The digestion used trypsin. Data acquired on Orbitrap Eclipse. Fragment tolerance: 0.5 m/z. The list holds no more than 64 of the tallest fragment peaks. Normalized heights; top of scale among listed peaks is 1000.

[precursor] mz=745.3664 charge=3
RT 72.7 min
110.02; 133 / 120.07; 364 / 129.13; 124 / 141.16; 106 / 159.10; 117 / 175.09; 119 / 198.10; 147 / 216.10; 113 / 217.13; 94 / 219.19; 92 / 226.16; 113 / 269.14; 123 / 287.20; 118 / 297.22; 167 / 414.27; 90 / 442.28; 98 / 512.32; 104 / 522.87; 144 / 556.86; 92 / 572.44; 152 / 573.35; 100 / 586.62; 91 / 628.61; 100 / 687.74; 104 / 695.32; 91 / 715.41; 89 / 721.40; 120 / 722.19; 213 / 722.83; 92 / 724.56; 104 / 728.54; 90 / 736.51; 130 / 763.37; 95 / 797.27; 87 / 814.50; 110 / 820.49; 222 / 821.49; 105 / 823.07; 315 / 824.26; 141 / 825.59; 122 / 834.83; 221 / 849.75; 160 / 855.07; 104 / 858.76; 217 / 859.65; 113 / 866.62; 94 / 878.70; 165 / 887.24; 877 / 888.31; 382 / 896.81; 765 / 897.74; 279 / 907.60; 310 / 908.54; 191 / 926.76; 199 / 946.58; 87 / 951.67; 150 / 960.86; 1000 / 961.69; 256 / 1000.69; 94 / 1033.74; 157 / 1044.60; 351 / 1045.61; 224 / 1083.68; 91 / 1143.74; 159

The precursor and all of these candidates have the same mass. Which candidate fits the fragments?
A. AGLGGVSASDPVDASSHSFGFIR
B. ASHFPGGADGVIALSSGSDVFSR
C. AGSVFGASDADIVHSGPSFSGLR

C, which is AGSVFGASDADIVHSGPSFSGLR.

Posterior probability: 99%
Explained peaks: 960.86 y19 2+; 887.24 y18 2+; 120.07 imm F; 1044.60 y10; 823.07 y16 2+; 907.60 y9; 1045.61 y10 M+1; 820.49 y8; 858.76 y17 2+; 722.19 y14 2+; 908.54 y9 M+1; 297.22 b4-H2O; 1143.74 y11; 572.44 y11 2+ or b7-H2O; 198.10 b3-H2O; 522.87 y10 2+; 110.02 imm H; 736.51 b16 2+; 129.13 b2; 175.09 y1; 216.10 b3; 821.49 y8 M+1; 763.37 y7